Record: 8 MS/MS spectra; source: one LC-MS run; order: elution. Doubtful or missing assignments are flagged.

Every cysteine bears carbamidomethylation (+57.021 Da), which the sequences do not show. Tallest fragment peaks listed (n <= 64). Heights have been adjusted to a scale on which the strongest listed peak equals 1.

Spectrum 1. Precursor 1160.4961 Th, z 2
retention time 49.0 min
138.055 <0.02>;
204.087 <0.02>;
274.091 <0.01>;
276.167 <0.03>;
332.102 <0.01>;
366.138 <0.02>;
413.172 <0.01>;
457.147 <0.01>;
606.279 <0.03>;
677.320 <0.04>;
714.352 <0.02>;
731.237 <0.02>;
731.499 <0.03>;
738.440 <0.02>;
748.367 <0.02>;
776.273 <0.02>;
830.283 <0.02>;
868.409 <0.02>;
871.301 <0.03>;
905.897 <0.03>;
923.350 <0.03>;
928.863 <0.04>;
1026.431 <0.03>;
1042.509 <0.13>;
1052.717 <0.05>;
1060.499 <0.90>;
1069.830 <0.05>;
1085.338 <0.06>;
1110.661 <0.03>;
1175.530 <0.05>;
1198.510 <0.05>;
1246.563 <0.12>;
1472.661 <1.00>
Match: AACGNCGGVPEADPSQAAGTGDTR with an M+1 precursor
Match confidence: fairly confident
Calculated mass: 2317.9652 Da | Matched intensity: 75% | Bond coverage: 8 of 23 | Protein's organism: Toxoplasma gondii | Observed mass: 2318.978 Da (M+1 peak)
Matched peaks:
276.167	y2
332.102	internal-CGN
457.147	b5-NH3
606.279	y6
677.320	y7
748.367	y8
830.283	b9-NH3
1060.499	y11
1175.530	y12
1246.563	y13
1472.661	y15

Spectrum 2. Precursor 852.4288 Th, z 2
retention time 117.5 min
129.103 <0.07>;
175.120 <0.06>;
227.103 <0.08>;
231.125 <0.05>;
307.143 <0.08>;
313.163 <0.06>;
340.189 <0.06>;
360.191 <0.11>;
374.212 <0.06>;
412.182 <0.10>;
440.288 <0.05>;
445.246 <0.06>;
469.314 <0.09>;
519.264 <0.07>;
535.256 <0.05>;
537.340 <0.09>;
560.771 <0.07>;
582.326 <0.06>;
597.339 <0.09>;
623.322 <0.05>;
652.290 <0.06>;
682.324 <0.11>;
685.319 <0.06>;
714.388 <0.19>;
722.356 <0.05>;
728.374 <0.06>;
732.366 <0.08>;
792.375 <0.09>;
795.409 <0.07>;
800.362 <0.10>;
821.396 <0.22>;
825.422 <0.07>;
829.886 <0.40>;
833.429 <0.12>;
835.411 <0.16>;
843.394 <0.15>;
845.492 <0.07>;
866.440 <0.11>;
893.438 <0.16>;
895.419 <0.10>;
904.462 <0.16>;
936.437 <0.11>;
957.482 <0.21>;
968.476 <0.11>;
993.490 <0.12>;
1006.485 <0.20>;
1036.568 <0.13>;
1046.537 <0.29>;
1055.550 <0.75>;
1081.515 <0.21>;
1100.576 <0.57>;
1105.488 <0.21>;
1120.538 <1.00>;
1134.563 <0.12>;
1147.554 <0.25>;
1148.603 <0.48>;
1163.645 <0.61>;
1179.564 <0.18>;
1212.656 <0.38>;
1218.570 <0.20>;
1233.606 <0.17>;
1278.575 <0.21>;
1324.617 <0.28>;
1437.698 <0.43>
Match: KHIEDVDALFLDCK with an M+1 precursor
Match confidence: fairly confident
Calculated mass: 1701.8396 Da | Matched intensity: 11% | Bond coverage: 8 of 13 | Protein's organism: Toxoplasma gondii | Observed mass: 1702.843 Da (M+1 peak)
Matched peaks:
129.103	y1-H2O
307.143	y2
535.256	y4
623.322	b5
682.324	y5
795.409	y6
866.440	y7
1324.617	y11
1437.698	y12

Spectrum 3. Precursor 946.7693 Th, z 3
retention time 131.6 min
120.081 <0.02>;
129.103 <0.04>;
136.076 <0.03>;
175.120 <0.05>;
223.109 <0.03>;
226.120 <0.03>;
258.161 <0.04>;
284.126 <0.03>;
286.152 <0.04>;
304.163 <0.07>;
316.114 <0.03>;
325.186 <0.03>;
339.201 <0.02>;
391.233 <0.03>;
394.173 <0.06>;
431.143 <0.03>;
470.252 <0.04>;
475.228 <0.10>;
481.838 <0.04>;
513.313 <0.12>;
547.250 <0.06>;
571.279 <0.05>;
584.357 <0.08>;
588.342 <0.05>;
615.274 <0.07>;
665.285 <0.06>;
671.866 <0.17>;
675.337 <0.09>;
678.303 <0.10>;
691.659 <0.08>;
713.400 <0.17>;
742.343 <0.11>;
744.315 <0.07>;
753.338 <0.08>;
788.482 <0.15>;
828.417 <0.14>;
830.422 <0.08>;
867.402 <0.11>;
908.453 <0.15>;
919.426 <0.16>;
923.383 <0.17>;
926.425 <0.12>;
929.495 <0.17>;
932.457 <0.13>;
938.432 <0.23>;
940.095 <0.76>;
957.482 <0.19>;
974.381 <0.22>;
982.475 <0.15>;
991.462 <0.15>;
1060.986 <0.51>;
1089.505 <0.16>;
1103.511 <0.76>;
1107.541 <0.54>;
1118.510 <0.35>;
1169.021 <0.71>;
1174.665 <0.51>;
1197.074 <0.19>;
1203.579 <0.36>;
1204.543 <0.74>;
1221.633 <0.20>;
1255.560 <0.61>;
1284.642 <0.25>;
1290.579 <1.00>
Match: QQATATDEVPRDEEEAFLQMQDER with an M+2 precursor
Match confidence: fairly confident
Calculated mass: 2835.2617 Da | Matched intensity: 38% | Bond coverage: 9 of 23 | Protein's organism: Toxoplasma gondii | Observed mass: 2837.286 Da (M+2 peak)
Matched peaks:
120.081	imm(F)
175.120	y1
286.152	y2-H2O
304.163	y2
547.250	y4
919.426	y7
926.425	b9-H2O
940.095	prec-H2O 3+
1060.986	y17 2+
1118.510	y18 2+
1169.021	y19 2+
1204.543	y20 2+
1290.579	y22 2+

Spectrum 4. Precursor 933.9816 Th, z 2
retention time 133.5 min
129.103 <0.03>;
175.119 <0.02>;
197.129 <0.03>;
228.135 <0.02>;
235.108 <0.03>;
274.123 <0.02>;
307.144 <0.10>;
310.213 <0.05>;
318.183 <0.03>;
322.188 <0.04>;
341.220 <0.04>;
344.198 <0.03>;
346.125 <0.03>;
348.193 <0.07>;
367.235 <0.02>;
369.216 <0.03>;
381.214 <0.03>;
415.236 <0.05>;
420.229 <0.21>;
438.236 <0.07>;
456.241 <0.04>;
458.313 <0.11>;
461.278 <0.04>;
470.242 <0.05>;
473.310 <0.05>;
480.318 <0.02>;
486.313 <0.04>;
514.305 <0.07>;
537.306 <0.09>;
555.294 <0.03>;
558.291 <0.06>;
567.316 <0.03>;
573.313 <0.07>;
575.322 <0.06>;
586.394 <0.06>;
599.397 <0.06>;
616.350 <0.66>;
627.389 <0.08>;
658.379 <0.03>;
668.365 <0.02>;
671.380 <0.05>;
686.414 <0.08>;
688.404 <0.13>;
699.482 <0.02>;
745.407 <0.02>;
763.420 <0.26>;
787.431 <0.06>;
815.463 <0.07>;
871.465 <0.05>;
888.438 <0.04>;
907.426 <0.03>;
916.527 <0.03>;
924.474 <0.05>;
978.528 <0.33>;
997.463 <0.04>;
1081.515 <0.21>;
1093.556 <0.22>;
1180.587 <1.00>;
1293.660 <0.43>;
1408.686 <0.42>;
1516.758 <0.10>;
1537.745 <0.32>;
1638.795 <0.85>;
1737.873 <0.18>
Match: KVTEDISDYEIDVAIR with an M+1 precursor
Match confidence: confident
Calculated mass: 1864.9418 Da | Matched intensity: 55% | Bond coverage: 12 of 15 | Protein's organism: Toxoplasma gondii | Observed mass: 1865.949 Da (M+1 peak)
Matched peaks:
175.119	y1
346.125	internal-TED
458.313	y4
668.365	b6-H2O
686.414	y6
815.463	y7
888.438	b8
924.474	prec-H2O 2+
978.528	y8
1093.556	y9
1180.587	y10
1293.660	y11
1408.686	y12
1537.745	y13
1638.795	y14
1737.873	y15

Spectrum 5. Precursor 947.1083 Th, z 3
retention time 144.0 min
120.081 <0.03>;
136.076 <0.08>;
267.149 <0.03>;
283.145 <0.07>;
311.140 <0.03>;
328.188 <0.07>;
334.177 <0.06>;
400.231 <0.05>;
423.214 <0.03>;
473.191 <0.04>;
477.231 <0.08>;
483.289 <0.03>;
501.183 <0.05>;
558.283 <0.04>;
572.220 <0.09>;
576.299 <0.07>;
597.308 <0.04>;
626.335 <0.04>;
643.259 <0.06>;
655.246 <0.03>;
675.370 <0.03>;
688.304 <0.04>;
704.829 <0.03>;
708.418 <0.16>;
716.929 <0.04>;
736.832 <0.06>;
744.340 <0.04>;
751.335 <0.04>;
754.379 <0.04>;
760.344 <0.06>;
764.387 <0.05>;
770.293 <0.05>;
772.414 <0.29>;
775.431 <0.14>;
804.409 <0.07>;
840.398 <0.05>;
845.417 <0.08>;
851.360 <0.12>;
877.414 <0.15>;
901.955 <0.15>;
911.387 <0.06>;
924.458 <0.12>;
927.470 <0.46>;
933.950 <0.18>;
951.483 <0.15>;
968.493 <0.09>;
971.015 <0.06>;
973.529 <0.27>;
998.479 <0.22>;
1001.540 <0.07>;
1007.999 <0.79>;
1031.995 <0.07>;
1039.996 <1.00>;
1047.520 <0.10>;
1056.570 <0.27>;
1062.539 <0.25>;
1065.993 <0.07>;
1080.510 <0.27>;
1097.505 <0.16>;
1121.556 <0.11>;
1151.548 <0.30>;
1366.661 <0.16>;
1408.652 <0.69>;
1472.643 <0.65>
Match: VAYFYDPDIGSYYYGPGHPM(+15.99)KPQR with an M+2 precursor
Match confidence: fairly confident
Calculated mass: 2836.2955 Da | Matched intensity: 38% | Bond coverage: 8 of 23 | Protein's organism: Toxoplasma gondii | Observed mass: 2838.303 Da (M+2 peak)
Matched peaks:
120.081	imm(F)
136.076	imm(Y)
334.177	b3
400.231	y3
675.370	y5
708.418	y6-CH4SO
772.414	y6
840.398	y14-NH3 2+
845.417	y15-CH4SO 2+
877.414	y15 2+
901.955	y16-CH4SO 2+
933.950	y16 2+
1007.999	y18-CH4SO 2+
1039.996	y18 2+
1056.570	y10-CH4SO
1097.505	y19 2+

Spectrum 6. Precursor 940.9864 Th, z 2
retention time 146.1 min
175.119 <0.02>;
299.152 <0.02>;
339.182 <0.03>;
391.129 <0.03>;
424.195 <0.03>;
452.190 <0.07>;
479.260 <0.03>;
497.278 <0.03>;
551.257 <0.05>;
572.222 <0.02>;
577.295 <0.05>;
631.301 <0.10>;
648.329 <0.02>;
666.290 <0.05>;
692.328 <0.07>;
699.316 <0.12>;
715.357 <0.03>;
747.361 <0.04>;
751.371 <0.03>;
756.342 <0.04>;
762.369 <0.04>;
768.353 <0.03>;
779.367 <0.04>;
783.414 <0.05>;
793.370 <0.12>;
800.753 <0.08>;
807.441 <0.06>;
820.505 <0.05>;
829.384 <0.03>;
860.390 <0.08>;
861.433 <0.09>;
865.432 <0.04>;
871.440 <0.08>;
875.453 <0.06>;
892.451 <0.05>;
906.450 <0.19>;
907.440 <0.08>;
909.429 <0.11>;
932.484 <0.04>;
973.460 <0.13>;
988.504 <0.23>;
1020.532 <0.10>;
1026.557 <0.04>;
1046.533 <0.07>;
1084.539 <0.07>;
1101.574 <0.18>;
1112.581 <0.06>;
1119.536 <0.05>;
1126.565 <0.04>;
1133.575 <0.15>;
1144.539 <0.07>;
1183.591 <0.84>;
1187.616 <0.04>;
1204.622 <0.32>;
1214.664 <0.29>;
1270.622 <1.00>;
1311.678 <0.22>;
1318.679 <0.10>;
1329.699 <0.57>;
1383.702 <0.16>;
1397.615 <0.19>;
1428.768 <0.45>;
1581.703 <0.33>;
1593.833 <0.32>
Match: DQAHVDLLQLCQVAGGR with an M+1 precursor
Match confidence: confident
Calculated mass: 1878.9370 Da | Matched intensity: 30% | Bond coverage: 8 of 16 | Protein's organism: Toxoplasma gondii | Observed mass: 1879.958 Da (M+1 peak)
Matched peaks:
175.119	y1
424.195	a4
452.190	b4
551.257	b5
666.290	b6
747.361	y7
751.371	a7
779.367	b7
783.414	y14 2+
892.451	b8
988.504	y9
1084.539	y10-NH3
1101.574	y10
1214.664	y11
1311.678	y12-H2O
1329.699	y12
1428.768	y13

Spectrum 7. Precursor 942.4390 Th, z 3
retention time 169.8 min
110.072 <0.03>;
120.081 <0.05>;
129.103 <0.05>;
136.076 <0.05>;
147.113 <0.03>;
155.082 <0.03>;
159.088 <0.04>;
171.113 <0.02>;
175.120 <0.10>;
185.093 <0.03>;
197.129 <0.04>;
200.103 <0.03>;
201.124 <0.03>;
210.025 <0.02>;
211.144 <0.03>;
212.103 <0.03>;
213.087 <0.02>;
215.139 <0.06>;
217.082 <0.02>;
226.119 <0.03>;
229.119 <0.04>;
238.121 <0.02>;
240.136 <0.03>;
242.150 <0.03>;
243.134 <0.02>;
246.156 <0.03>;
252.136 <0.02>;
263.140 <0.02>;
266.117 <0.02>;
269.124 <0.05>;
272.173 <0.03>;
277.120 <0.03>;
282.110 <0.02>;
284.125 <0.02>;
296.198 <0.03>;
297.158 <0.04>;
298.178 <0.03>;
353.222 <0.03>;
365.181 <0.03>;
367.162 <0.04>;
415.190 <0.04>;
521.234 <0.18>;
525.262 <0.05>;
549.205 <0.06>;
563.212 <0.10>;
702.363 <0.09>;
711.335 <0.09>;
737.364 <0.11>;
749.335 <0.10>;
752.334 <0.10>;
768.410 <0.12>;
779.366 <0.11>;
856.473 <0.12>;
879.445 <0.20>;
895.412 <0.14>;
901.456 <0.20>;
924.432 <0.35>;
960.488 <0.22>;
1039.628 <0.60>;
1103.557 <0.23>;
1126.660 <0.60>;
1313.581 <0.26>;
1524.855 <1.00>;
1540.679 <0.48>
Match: GPGPN(+0.98)GGTVAPEGWPVDEGRDRGFQDR with an M+1 precursor
Match confidence: doubtful
Also possible: GPGPNGGTVAPEGWPVDEGRDRGFQDR with an M+2 precursor (doubtful)
A deamidated peptide is hard to tell from a heavier isotope of the unmodified one.
Observed mass: 2824.295 Da (M+1 peak)
Matched peaks, taking the likeliest candidate:
120.081	imm(F)
155.082	b2
175.120	y1
212.103	b3
525.262	y8 2+
895.412	y15 2+

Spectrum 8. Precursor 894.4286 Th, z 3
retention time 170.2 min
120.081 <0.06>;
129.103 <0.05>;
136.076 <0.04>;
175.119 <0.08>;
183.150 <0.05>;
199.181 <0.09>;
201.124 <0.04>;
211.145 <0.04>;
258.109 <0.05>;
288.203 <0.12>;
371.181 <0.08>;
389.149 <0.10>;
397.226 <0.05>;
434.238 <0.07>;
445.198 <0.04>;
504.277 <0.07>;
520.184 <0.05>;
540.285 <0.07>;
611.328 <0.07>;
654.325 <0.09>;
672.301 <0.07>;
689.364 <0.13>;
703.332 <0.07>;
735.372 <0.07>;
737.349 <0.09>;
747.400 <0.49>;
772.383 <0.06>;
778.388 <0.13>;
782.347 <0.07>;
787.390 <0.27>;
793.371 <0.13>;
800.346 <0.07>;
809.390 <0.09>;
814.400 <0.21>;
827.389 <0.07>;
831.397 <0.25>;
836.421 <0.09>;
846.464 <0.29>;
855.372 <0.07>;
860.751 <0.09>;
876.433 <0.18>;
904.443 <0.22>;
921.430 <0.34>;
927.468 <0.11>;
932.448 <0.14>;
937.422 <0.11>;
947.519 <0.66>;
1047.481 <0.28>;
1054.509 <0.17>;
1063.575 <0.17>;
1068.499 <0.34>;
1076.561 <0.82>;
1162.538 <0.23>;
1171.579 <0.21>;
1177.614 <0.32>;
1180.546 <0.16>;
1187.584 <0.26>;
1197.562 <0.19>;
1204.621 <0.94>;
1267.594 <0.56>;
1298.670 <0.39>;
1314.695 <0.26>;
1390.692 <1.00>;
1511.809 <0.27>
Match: LIMEQMIIDTSKDDDTGYAHDIR with an M+1 precursor
Match confidence: fairly confident
Calculated mass: 2679.2520 Da | Matched intensity: 13% | Bond coverage: 8 of 22 | Protein's organism: Toxoplasma gondii | Observed mass: 2680.264 Da (M+1 peak)
Matched peaks:
136.076	imm(Y)
175.119	y1
199.181	a2
288.203	y2
540.285	y4
611.328	y5
703.332	y12 2+
814.400	y7-NH3
831.397	y7
932.448	y8
1047.481	y9
1171.579	b10-NH3

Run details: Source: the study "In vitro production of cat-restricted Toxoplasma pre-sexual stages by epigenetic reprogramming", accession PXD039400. The study covers Homo sapiens and Toxoplasma gondii RH. The study tests whether the transcription factors AP2XII-1 and AP2XI-2 repress merozoite genes in Toxoplasma tachyzoites. Human fibroblasts were infected with an RH strain in which both factors carry auxin-inducible degrons. The cells were treated with indole-3-acetic acid for 24, 32 or 48 h or mock-treated, and whole-proteome changes were measured in three biological replicates per condition. Sample conditions: strain: RH AP2XII-1 mAID / AP2XI-2 mAID; material: infected human foreskin fibroblast cells; genotype: AP2XII-1 and AP2XI-2 conditional double knockdown (auxin-inducible degron); treatment: indole-3-acetic acid (AP2 depletion); time: 48 h; medium: DMEM with 10% fetal bovine serum. The enzyme used for digestion was trypsin. The instrument was Q Exactive HF.